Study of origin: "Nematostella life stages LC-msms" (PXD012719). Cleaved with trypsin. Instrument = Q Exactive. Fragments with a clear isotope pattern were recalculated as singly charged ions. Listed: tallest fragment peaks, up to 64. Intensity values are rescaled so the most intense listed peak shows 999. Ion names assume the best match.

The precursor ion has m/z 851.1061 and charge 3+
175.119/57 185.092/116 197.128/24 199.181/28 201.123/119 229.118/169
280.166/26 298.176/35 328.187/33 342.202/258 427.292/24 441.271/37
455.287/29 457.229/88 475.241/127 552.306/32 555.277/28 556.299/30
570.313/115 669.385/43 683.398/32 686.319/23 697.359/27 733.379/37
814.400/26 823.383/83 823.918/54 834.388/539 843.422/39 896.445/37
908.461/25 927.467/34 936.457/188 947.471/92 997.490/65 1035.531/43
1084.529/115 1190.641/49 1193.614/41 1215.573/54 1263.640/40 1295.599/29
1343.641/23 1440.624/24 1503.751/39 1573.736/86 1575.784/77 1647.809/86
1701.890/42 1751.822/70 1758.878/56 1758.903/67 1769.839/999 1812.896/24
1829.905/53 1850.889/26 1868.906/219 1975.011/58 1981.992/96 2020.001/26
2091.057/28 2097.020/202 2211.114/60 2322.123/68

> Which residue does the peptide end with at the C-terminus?
It is arginine (R).

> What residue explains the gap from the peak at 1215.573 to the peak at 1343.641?
The interval measures 128.068 and matches glutamine (Q), residue mass 128.059.

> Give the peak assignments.
| m/z | ion |
|---|---|
| 175.119 | y1 +R |
| 475.241 | y3 +YH |
| 834.388 | y6 +PFD |
| 947.471 | y7 +I |
| 1084.529 | y8 +H |
| 1215.573 | y9 +M |
| 1343.641 | y10 +Q |
| 1769.839 | y14 |
| 1868.906 | y15 +V |
| 1981.992 | y16 +L |
| 2097.020 | y17 +D |
| 229.118 | b2 +ID |
| 342.202 | b3 +L |
| 455.287 | b4 +L |
| 570.313 | b5 +D |
| 683.398 | b6 +L |
| 457.229 | y3-H2O |
| 1751.822 | y14-H2O |
| 1850.889 | y15-H2O |
| 552.306 | b5-H2O |
| 201.123 | a2 |
| 427.292 | a4 |
| 197.128 | int(VP) |
| 280.166 | int(PVT-H2O) |
| 298.176 | int(PVT) |
| 328.187 | int(DLV) |
| 441.271 | int(LDLV) |
| 555.277 | int(PVTEQ) |
| 686.319 | int(PVTEQM) |

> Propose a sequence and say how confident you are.
IDLLDLVPVTEQMHIPFDYHR
Posterior probability: 99%
Alternative assignments: -